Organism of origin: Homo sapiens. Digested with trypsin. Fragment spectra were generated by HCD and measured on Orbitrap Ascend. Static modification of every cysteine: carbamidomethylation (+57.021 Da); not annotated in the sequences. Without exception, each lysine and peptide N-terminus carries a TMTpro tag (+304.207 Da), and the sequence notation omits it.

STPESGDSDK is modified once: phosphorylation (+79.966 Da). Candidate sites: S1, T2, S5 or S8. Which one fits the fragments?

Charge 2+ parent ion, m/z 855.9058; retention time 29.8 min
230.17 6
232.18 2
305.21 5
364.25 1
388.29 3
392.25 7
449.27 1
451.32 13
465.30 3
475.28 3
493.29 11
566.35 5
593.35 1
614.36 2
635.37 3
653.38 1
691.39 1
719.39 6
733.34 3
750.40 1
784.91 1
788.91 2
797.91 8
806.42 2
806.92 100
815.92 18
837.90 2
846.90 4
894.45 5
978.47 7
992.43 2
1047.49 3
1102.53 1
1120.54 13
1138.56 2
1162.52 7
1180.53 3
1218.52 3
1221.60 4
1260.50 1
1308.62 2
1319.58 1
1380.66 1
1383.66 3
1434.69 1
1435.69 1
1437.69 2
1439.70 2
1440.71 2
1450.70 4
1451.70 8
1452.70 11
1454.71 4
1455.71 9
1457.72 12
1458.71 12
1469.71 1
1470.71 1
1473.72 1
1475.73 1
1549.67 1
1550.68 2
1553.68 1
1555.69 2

site: S8 | peptide: STPESGDS[Phospho]DK. The fragment evidence, y(3) at 733.34, b(5) at 806.42 and b(7) at 978.47, agrees with S8 but not with S5. The site that agrees with b(2) at 493.29, b(4) at 719.39 and b(7) at 978.47 is S8 and not T2. Take b(1) at 392.25, b(2) at 493.29 and b(7) at 978.47: this evidence fits S8 and not S1.

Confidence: firm, 99%
Fragment matches:
- 451.32: y(1)
- 566.35: y(2)
- 733.34: y(3)
- 992.43: y(6)
- 1218.52: y(8)
- 1319.58: y(9)
- 392.25: b(1)
- 493.29: b(2)
- 719.39: b(4)
- 806.42: b(5)
- 978.47: b(7)
- 1260.50: b(9)
- 635.37: y(3)-H3PO4
- 750.40: y(4)-H3PO4
- 894.45: y(6)-H3PO4
- 1120.54: y(8)-H3PO4
- 1221.60: y(9)-H3PO4
- 475.28: b(2)-H2O
- 1047.49: b(8)-H3PO4
- 1162.52: b(9)-H3PO4
- 364.25: a(1)
- 465.30: a(2)
- 691.39: a(4)
- 806.92: prec-H3PO4 2+
- 846.90: prec-H2O 2+
- 305.21: intact tag